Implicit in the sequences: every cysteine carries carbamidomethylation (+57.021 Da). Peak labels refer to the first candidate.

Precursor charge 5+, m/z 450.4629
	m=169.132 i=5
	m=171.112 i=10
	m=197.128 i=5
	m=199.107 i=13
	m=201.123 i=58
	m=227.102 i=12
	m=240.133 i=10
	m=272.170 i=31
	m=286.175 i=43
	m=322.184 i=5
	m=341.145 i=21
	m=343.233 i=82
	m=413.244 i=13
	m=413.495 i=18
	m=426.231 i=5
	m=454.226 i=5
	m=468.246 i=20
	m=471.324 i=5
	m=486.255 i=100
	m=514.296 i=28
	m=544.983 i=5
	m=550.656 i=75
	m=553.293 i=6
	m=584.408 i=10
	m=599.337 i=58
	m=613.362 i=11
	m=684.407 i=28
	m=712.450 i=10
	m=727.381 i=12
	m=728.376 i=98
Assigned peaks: 343.233: y3, 471.324: y4, 584.408: y5, 550.656: y14^3, 486.255: b4, 599.337: b5, 468.246: b4-18, 201.123: a2, 169.132: PV-28 internal, 197.128: PV internal, 199.107: PE-28 internal, 227.102: PE internal, 341.145: PEN internal, 454.226: IPEN internal
Possible sequences:
* DLKEIPENIKQDLQIKPVK, 90%
Elemental formula: C101H174N26O31
Monoisotopic mass: 2247.2838 Da
Explained intensity: 59%
From protein: Lon protease (lon-II, Q88KI8)
Position in protein: 738-756

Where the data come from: This sample is of Pseudomonas putida KT2440 origin. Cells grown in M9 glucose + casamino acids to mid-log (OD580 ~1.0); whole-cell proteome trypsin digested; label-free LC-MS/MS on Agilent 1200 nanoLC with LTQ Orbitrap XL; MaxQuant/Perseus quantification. Sample details: strain: PaW85 (KT2440 isogenic); material: whole cells; genotype: wild type; medium: M9 glucose + casamino acids; time: mid-log phase. Proteolytic enzyme: trypsin. Tandem mass spectra were obtained on LTQ Orbitrap XL.